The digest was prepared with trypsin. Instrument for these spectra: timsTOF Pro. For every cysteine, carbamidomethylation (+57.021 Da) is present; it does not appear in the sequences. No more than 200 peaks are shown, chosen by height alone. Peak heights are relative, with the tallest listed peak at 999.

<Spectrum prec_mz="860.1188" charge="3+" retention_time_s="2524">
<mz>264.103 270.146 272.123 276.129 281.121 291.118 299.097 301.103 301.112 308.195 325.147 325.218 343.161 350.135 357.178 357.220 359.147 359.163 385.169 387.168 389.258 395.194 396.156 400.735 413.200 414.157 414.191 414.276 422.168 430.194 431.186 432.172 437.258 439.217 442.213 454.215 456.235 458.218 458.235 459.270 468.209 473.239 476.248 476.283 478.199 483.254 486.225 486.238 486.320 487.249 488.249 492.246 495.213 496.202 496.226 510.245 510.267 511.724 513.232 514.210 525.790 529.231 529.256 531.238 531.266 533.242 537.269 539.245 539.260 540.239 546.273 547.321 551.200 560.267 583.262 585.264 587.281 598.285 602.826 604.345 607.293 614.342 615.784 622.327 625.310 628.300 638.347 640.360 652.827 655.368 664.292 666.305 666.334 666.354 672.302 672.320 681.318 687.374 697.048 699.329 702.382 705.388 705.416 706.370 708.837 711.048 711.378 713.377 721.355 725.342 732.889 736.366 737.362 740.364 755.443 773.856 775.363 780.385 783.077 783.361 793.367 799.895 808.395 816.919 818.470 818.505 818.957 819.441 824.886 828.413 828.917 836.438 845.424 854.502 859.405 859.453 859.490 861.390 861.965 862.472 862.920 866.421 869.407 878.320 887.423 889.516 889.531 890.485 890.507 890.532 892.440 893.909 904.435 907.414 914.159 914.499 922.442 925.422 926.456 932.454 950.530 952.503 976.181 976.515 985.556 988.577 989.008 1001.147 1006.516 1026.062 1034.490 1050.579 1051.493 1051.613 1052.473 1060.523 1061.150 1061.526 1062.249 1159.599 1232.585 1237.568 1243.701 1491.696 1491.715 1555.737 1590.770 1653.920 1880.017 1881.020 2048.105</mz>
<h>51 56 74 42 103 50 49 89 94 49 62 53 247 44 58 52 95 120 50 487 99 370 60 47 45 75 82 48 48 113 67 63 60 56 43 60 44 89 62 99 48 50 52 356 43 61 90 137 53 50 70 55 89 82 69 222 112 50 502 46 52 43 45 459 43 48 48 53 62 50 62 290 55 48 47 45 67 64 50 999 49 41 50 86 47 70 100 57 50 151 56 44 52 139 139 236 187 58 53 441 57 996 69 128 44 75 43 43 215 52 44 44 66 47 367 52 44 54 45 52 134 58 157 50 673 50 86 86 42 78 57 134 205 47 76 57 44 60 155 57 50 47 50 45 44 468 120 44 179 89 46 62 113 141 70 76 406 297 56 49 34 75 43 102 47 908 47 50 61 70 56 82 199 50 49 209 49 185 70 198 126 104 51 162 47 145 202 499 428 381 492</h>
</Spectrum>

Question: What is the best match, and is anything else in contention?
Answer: VDQSTPAPEPPISDGVVALTGASTLR
Chance of being right: 99%

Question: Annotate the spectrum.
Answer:
389.258,y3
476.283,y4
547.321,y5
604.345,y6
705.388,y7
818.470,y8
889.516,y9
988.577,y10
1653.920,y17
1880.017,y19
2048.105,y21
343.161,b3
430.194,b4
531.238,b5
628.300,b6
699.329,b7
925.422,b9
1491.696,b15
1590.770,b16
687.374,y7-H2O
400.735,y8-H2O++
818.957,y17-NH3++
325.147,b3-H2O
513.232,b5-H2O
514.210,b5-NH3
681.318,b7-H2O
907.414,b9-H2O
270.146,TPA internal
272.123,DGV internal
308.195,PPI internal
357.178,STPA internal
395.194,PAPE internal
432.172,DQST internal
492.246,PAPEP internal
1881.020,y19 13C

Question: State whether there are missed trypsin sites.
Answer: No.